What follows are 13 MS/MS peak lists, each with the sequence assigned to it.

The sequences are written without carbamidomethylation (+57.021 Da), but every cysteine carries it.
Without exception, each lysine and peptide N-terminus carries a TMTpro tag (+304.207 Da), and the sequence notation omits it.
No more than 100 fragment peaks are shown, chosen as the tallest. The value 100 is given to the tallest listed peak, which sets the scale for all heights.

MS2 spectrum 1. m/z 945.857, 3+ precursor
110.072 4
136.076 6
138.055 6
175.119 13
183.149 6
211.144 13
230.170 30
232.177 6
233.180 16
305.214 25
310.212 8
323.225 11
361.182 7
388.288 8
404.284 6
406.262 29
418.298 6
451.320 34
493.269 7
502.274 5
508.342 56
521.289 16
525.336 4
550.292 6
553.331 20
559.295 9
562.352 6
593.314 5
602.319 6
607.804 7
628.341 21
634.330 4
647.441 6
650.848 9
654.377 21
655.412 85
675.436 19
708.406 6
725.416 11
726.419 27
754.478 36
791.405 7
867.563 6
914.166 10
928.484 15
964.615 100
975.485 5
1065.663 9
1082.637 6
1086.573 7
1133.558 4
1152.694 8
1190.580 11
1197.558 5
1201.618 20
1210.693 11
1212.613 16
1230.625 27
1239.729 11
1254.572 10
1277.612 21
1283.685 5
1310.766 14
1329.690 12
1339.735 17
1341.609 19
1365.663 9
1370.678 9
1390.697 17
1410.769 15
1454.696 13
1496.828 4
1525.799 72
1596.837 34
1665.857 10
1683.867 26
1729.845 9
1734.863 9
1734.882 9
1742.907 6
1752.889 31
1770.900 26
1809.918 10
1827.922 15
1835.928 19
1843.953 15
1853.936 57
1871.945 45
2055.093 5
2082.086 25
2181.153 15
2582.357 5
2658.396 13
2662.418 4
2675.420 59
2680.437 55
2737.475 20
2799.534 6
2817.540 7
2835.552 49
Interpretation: TDEKQEADASSTPLVFGK
How sure: 99%
Other contenders: -
Formula: C106[13C]21H206N24[15N]6O41 | Precursor neutral mass: 2834.549 Da
Matched peaks: {"y1": 451.320, "y2": 508.342, "y3": 655.412, "y4": 754.478, "y5": 867.563, "y6": 964.615, "y7": 1065.663, "y8": 1152.694, "y9": 1239.729, "y10": 1310.766, "y12": 1496.828, "b1": 406.262, "b2": 521.289, "b4": 1082.637, "b5": 1210.693, "b6": 1339.735, "b7": 1410.769, "b8": 1525.799, "b9": 1596.837, "b10": 1683.867, "b11": 1770.900, "b12": 1871.945, "b14": 2082.086, "b15": 2181.153, "b10-H2O": 1665.857, "b11-H2O": 1752.889, "b12-H2O": 1853.936, "a11": 1742.907, "a12": 1843.953, "p": 2835.552, "int. PL-CO": 183.149, "int. PL": 211.144, "int. PLV": 310.212, "int. EK": 562.352, "tag ion": 305.214}

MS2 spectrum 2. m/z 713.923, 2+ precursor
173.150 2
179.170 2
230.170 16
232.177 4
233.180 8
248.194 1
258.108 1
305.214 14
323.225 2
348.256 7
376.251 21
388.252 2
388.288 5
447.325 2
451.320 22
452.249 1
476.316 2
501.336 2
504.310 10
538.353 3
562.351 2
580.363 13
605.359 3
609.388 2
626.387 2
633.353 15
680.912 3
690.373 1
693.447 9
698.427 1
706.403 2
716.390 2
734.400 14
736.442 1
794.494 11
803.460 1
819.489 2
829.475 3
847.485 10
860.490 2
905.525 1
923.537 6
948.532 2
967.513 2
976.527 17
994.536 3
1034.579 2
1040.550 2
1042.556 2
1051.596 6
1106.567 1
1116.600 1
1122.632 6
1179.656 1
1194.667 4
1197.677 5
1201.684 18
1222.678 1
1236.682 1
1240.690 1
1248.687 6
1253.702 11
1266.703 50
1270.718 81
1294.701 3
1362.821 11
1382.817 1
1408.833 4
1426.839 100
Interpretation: AQETLEK
How sure: 99%
Other contenders: -
Formula: C50[13C]14H109N11[15N]4O20 | Precursor neutral mass: 1425.831 Da
Matched peaks: {"y1": 451.320, "y2": 580.363, "y3": 693.447, "y4": 794.494, "y5": 923.537, "y6": 1051.596, "b1": 376.251, "b2": 504.310, "b3": 633.353, "b4": 734.400, "b5": 847.485, "b6": 976.527, "y2-H2O": 562.351, "y5-H2O": 905.525, "b4-H2O": 716.390, "b5-H2O": 829.475, "a1": 348.256, "a2": 476.316, "a3": 605.359, "a4": 706.403, "a5": 819.489, "a6": 948.532, "p": 1426.839, "tag ion": 305.214}

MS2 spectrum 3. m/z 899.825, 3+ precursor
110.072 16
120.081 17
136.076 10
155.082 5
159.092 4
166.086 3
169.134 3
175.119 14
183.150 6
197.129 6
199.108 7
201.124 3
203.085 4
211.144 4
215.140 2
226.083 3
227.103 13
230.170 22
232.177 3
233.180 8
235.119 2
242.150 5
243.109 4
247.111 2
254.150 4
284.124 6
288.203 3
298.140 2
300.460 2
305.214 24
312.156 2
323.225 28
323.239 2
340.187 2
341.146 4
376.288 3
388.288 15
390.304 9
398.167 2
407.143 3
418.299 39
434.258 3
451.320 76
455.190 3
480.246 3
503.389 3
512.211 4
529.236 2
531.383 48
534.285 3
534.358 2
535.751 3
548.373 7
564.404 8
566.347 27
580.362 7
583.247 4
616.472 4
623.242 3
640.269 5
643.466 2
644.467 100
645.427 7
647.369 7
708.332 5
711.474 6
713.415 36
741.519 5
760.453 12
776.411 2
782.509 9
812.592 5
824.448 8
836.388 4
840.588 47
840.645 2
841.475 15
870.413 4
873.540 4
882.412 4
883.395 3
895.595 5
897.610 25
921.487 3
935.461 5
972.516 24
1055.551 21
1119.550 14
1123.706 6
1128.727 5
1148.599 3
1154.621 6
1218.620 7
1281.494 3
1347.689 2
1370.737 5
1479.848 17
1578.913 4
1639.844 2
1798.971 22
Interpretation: LILPVGPEGGNQVM(ox)MQFDK
How sure: 95%
Other contenders: -
Formula: C108[13C]14H199N25[15N]4O34S2 | Precursor neutral mass: 2696.453 Da
Matched peaks: {"y1": 451.320, "y2": 566.347, "y3": 713.415, "y4": 841.475, "y5": 972.516, "y6": 1119.550, "y7": 1218.620, "b1": 418.299, "b2": 531.383, "b3": 644.467, "b4": 741.519, "b5": 840.588, "b6": 897.610, "b8": 1123.706, "b12": 1479.848, "b13": 1578.913, "y4-NH3": 824.448, "y6-CH4SO": 1055.551, "y7-CH4SO": 1154.621, "a1": 390.304, "a2": 503.389, "a3": 616.472, "a5": 812.592, "int. GP": 155.082, "int. PV-CO": 169.134, "int. LP-CO": 183.150, "int. PV": 197.129, "int. PE-CO": 199.108, "int. LP": 211.144, "int. PE": 227.103, "int. NQ": 243.109, "int. VM(ox)": 247.111, "int. PVG": 254.150, "int. GPE": 284.124, "int. GPEG": 341.146, "int. M(ox)MQ": 407.143, "int. PEGGN": 455.190, "int. PVGPE": 480.246, "int. PEGGNQ": 583.247, "Imm-F": 120.081, "tag ion": 305.214}

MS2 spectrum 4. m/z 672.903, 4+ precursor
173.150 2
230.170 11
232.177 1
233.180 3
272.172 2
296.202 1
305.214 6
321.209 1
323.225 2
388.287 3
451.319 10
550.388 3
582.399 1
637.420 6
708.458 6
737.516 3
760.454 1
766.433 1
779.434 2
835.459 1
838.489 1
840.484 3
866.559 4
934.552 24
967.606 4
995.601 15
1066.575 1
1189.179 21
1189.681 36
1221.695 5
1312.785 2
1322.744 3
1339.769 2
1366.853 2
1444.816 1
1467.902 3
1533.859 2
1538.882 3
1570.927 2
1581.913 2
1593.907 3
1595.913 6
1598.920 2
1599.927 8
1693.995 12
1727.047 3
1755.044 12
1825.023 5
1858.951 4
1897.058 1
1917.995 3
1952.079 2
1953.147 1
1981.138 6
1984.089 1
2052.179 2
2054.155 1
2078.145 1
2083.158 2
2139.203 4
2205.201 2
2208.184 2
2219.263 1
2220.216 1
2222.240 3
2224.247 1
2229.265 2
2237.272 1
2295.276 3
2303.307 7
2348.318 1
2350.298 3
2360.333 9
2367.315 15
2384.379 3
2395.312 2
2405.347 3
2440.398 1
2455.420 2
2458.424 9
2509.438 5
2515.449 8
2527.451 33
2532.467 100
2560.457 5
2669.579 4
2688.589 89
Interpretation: KEEPETKPEASVK
How sure: 99%
Other contenders: -
Formula: C95[13C]28H206N20[15N]8O36 | Precursor neutral mass: 2687.583 Da
Matched peaks: {"y1": 451.319, "y2": 550.388, "y3": 637.420, "y4": 708.458, "y6": 934.552, "y7": 1366.853, "y8": 1467.902, "y10": 1693.995, "y12": 1952.079, "b1": 737.516, "b2": 866.559, "b3": 995.601, "b5": 1221.695, "b6": 1322.744, "b7": 1755.044, "b9": 1981.138, "b10": 2052.179, "b11": 2139.203, "y10-H2O^2": 838.489, "a3": 967.606, "a7": 1727.047, "a9": 1953.147, "p": 2688.589, "int. PETK": 760.454, "tag ion": 305.214}

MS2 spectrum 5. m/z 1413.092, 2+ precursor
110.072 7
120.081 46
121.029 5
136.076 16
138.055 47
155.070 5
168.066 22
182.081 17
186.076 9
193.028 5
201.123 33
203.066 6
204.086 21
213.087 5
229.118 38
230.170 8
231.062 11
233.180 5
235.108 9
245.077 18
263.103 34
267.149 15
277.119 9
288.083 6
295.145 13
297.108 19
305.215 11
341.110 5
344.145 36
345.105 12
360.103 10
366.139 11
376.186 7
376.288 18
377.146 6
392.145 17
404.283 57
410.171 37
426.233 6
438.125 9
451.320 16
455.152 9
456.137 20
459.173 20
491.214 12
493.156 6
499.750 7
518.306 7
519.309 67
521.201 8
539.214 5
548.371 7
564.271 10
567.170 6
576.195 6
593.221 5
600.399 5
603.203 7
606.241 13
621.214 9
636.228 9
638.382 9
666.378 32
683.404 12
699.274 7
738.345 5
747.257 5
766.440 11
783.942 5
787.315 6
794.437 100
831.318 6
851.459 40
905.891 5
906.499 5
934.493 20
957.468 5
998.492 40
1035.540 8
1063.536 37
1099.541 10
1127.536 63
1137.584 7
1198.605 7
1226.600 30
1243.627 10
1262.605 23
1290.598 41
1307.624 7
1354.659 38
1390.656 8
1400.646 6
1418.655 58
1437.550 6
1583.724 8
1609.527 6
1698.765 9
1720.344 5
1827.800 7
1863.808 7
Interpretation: VDFQGM(ox)EYQGGDDEFFDLDDY
How sure: 99%
Other contenders: -
Formula: C119[13C]7H170N24[15N]2O46S | Precursor neutral mass: 2824.169 Da
Matched peaks: {"y1": 182.081, "y2": 297.108, "y6": 787.315, "b1": 404.283, "b2": 519.309, "b3": 666.378, "b4": 794.437, "b5": 851.459, "b6": 998.492, "b7": 1127.536, "b8": 1290.598, "b9": 1418.655, "b6-CH4SO": 934.493, "b7-CH4SO": 1063.536, "b8-CH4SO": 1226.600, "b9-CH4SO": 1354.659, "b9-H2O": 1400.646, "b12-CH4SO": 1583.724, "b13-CH4SO": 1698.765, "b14-CH4SO": 1827.800, "a1": 376.288, "a3": 638.382, "a4": 766.440, "a7": 1099.541, "a8": 1262.605, "a9": 1390.656, "int. GDD": 288.083, "int. DLD": 344.145, "int. GGDD": 345.105, "int. DDE": 360.103, "int. FDL": 376.186, "int. DEF": 392.145, "int. FFD": 410.171, "int. DLDD": 459.173, "int. FDLD": 491.214, "int. DEFF": 539.214, "Imm-F": 120.081, "Imm-Y": 136.076, "tag ion": 305.215}

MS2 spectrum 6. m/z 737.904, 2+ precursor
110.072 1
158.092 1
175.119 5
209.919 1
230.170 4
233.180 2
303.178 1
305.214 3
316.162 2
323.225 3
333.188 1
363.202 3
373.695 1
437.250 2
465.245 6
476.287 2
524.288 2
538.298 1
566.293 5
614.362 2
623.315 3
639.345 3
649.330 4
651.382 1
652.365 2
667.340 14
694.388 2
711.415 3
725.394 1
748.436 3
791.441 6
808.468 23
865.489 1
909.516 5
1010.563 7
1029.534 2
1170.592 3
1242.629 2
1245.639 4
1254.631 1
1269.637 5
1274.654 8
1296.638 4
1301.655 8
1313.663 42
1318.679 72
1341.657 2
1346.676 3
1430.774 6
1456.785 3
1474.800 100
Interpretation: CTTPPPAITGR
How sure: 99%
Other contenders: -
Formula: C57[13C]7H108N16[15N]2O19S | Precursor neutral mass: 1473.793 Da
Matched peaks: {"y1": 175.119, "y3": 333.188, "y6": 614.362, "y7": 711.415, "y8": 808.468, "y9": 909.516, "y10": 1010.563, "b1": 465.245, "b2": 566.293, "b3": 667.340, "b7": 1029.534, "y1-NH3": 158.092, "y3-NH3": 316.162, "y7-NH3": 694.388, "y8-NH3": 791.441, "b3-H2O": 649.330, "a1": 437.250, "a2": 538.298, "a3": 639.345, "p": 1474.800, "int. PPPA": 363.202, "int. PPPAI": 476.287, "tag ion": 305.214}

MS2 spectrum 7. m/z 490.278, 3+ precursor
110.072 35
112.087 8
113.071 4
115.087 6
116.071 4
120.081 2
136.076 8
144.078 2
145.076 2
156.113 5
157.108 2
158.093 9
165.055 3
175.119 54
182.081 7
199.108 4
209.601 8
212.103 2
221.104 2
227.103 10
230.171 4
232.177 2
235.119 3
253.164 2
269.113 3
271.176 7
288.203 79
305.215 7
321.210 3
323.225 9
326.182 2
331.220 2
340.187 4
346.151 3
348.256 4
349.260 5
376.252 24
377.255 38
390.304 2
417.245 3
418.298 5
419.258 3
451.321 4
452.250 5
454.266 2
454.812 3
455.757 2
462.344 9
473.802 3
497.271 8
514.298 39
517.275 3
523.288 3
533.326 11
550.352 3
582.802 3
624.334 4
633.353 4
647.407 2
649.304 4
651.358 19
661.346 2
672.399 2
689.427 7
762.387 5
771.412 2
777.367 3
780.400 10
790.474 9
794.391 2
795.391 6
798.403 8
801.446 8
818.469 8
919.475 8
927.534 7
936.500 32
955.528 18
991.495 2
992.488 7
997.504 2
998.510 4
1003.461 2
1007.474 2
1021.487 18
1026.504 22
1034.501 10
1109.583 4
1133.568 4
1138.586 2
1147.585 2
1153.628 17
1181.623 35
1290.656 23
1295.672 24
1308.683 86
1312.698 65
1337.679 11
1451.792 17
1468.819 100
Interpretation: IDREHPELR
How sure: 99%
Other contenders: -
Formula: C57[13C]7H106N18[15N]2O19 | Precursor neutral mass: 1467.812 Da
Matched peaks: {"y1": 175.119, "y2": 288.203, "y3": 417.245, "y4": 514.298, "y5": 651.358, "y5^2": 326.182, "y6": 780.400, "y7": 936.500, "b1": 418.298, "b2": 533.326, "b3": 689.427, "b4": 818.469, "b5": 955.528, "b7": 1181.623, "y1-H2O": 157.108, "y1-NH3": 158.093, "y2-NH3": 271.176, "y4-NH3": 497.271, "y5-H2O": 633.353, "y6-H2O": 762.387, "y7-NH3": 919.475, "y8-NH3": 1034.501, "b3-NH3": 672.399, "b4-NH3": 801.446, "b7-NH3^2": 582.802, "a1": 390.304, "a4": 790.474, "a5": 927.534, "a7": 1153.628, "p": 1468.819, "int. PEL": 340.187, "Imm-H": 110.072, "Imm-R-NH3": 112.087, "tag ion": 305.215}

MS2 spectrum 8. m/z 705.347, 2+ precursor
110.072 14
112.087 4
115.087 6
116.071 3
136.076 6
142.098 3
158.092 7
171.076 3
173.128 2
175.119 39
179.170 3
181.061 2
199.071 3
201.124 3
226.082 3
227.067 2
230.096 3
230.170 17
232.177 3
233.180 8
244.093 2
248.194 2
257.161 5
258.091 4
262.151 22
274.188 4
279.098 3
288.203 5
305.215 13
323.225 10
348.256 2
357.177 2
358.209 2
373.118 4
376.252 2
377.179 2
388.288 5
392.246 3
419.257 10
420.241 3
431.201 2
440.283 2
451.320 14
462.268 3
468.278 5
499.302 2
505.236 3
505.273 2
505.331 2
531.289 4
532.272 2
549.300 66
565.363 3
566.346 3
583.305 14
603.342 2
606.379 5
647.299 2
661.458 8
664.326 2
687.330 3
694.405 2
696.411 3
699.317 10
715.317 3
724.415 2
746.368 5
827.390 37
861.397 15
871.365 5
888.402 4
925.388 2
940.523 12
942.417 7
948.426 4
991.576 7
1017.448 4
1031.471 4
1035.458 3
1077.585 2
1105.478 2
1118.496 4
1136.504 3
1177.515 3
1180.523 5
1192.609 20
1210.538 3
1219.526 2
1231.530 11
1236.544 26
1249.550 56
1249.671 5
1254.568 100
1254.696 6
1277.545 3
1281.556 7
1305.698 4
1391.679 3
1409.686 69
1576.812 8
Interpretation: YDYDSSTVR
How sure: 99%
Other contenders: -
Formula: C55[13C]7H93N13[15N]2O22 | Precursor neutral mass: 1408.679 Da
Matched peaks: {"y1": 175.119, "y2": 274.188, "y4": 462.268, "y5": 549.300, "y6": 664.326, "y7": 827.390, "y8": 942.417, "b1": 468.278, "b2": 583.305, "b3": 746.368, "b4": 861.397, "b5": 948.426, "b6": 1035.458, "b7": 1136.504, "y1-NH3": 158.092, "y2-NH3": 257.161, "y3-NH3": 358.209, "y5-H2O": 531.289, "y5-NH3": 532.272, "y6-NH3": 647.299, "y8-NH3": 925.388, "b6-H2O": 1017.448, "b7-H2O": 1118.496, "a1": 440.283, "p": 1409.686, "Imm-R-NH3": 112.087, "Imm-Y": 136.076, "tag ion": 305.215}

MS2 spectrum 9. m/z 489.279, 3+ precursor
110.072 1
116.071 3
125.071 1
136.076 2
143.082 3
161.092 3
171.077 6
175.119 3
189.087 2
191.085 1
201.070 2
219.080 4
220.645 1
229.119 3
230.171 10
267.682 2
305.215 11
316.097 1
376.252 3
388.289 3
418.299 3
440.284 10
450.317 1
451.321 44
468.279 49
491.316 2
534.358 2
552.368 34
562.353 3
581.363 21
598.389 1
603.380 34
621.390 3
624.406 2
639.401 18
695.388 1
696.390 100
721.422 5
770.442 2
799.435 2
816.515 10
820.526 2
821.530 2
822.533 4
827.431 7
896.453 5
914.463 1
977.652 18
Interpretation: YIDMSTK
How sure: 99%
Other contenders: -
Formula: C53[13C]14H110N10[15N]4O19S | Precursor neutral mass: 1464.815 Da
Matched peaks: {"y1": 451.321, "y2": 552.368, "y3": 639.401, "y4": 770.442, "b1": 468.279, "b2": 581.363, "b3": 696.390, "b4": 827.431, "b5": 914.463, "y2-H2O": 534.358, "y2-H2O^2": 267.682, "y3-H2O": 621.390, "b5-H2O": 896.453, "a1": 440.284, "a4": 799.435, "int. ST-CO": 161.092, "int. ST-H2O": 171.077, "int. ST": 189.087, "int. MS-CO": 191.085, "int. MS-H2O": 201.070, "int. MS": 219.080, "int. ID": 229.119, "Imm-Y": 136.076, "tag ion": 305.215}

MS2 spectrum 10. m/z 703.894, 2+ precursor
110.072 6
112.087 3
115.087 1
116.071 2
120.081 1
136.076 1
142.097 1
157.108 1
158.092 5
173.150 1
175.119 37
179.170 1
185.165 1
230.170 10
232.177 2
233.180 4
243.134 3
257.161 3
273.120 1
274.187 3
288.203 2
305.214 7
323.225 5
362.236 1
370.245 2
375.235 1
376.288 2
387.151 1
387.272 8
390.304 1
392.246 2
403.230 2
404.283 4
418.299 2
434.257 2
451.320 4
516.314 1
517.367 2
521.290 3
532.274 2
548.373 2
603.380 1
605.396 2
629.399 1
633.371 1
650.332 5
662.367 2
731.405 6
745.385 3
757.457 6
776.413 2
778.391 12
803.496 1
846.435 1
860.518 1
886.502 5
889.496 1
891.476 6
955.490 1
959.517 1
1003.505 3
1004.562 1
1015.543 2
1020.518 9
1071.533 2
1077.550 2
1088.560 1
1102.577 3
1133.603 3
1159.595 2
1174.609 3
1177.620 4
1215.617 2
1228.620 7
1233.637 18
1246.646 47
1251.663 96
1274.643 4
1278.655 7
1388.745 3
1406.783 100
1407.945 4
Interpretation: SEEQLELVR
How sure: 99%
Other contenders: -
Formula: C54[13C]7H104N14[15N]2O21 | Precursor neutral mass: 1405.773 Da
Matched peaks: {"y1": 175.119, "y2": 274.187, "y3": 387.272, "y4": 516.314, "y5": 629.399, "y6": 757.457, "y7": 886.502, "y8": 1015.543, "b1": 392.246, "b2": 521.290, "b3": 650.332, "b4": 778.391, "b5": 891.476, "b6": 1020.518, "b7": 1133.603, "y1-H2O": 157.108, "y1-NH3": 158.092, "y2-NH3": 257.161, "y3-NH3": 370.245, "p": 1406.783, "int. EEQ": 387.151, "Imm-R-NH3": 112.087, "tag ion": 305.214}

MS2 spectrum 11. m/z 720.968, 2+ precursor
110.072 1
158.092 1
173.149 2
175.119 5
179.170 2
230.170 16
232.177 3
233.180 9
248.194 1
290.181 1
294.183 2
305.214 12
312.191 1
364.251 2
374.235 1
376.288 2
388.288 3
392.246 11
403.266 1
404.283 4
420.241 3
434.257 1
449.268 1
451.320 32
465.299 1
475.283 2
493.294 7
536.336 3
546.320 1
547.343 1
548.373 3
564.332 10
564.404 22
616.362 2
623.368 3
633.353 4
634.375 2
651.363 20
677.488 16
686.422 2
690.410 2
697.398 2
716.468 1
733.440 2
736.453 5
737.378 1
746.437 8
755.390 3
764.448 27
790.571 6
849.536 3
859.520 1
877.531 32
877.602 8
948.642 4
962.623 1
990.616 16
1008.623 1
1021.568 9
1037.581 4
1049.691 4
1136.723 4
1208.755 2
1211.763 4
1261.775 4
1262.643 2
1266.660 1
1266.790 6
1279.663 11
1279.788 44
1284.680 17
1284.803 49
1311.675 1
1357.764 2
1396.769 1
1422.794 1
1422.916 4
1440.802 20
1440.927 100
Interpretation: STASLLLK
How sure: 99%
Other contenders: -
Formula: C53[13C]14H119N11[15N]4O18 | Precursor neutral mass: 1439.921 Da
Matched peaks: {"y1": 451.320, "y2": 564.404, "y3": 677.488, "y4": 790.571, "y5": 877.602, "y6": 948.642, "y7": 1049.691, "b1": 392.246, "b2": 493.294, "b3": 564.332, "b4": 651.363, "b5": 764.448, "b6": 877.531, "b7": 990.616, "b2-H2O": 475.283, "b3-H2O": 546.320, "b4-H2O": 633.353, "b5-H2O": 746.437, "b6-H2O": 859.520, "a1": 364.251, "a2": 465.299, "a3": 536.336, "a4": 623.368, "a5": 736.453, "a6": 849.536, "a7": 962.623, "p": 1440.927, "tag ion": 305.214}

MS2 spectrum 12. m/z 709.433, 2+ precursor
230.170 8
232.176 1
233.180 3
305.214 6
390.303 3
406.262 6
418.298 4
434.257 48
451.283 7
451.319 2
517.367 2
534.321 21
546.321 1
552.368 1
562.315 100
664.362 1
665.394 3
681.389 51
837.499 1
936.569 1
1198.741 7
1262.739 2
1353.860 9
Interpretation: IVTM(ox)TTK
How sure: 90%
Other contenders: -
Formula: C50[13C]14H114N10[15N]4O18S | Precursor neutral mass: 1416.851 Da
Matched peaks: {"y1": 451.319, "y2": 552.368, "b1": 418.298, "b2": 517.367, "y5-CH4SO": 837.499, "y6-CH4SO": 936.569, "a1": 390.303, "tag ion": 305.214}

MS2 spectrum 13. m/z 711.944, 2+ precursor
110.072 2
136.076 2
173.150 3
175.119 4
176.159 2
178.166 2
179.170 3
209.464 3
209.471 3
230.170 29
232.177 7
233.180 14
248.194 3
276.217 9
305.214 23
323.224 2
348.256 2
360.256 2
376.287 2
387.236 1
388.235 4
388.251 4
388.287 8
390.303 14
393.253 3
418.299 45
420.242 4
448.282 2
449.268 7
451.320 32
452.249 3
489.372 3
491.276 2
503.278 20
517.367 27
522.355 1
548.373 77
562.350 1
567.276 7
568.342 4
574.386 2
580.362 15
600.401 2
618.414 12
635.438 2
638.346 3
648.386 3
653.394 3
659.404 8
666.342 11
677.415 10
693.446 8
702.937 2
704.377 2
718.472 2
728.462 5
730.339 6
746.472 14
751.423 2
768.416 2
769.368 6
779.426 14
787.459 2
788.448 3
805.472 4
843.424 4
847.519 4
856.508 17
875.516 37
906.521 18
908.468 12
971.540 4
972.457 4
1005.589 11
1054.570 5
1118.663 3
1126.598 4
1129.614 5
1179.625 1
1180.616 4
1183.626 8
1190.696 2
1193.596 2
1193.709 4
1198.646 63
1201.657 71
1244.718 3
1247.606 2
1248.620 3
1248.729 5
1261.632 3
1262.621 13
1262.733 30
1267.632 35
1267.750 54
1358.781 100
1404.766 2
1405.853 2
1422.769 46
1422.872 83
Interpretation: LVTQEPK
How sure: 99%
Other contenders: -
Formula: C52[13C]14H113N11[15N]4O18 | Precursor neutral mass: 1421.873 Da
Matched peaks: {"y1": 451.320, "y2": 548.373, "y3": 677.415, "y4": 805.472, "y5": 906.521, "y6": 1005.589, "b1": 418.299, "b2": 517.367, "b3": 618.414, "b4": 746.472, "b5": 875.516, "y3-H2O": 659.404, "y4-H2O": 787.459, "y4-NH3": 788.448, "b3-H2O": 600.401, "b4-H2O": 728.462, "a1": 390.303, "a2": 489.372, "a4": 718.472, "a5": 847.519, "p-H2O^2": 702.937, "p": 1422.872, "tag ion": 305.214}

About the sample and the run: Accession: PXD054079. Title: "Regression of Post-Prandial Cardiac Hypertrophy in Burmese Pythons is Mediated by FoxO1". Species: Python bivittatus. The study asks how post-prandial cardiac hypertrophy in Burmese pythons regresses during fasting after a meal. Python ventricular tissue from several feeding timepoints (2 pythons per timepoint, 2 preparations per ventricle) was profiled by TMT-based proteomics alongside transcriptomics, and FoxO1 function was tested in cultured cardiomyocytes treated with post-fed python plasma. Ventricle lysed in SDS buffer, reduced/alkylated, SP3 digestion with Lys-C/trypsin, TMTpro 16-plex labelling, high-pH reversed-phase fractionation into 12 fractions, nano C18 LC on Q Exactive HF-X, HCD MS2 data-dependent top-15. Proteins were subjected to digestion with trypsin. The measurements were made on Q Exactive HF-X. Multiply charged fragments may be listed at their singly charged m/z, since the data were charge-deconvoluted.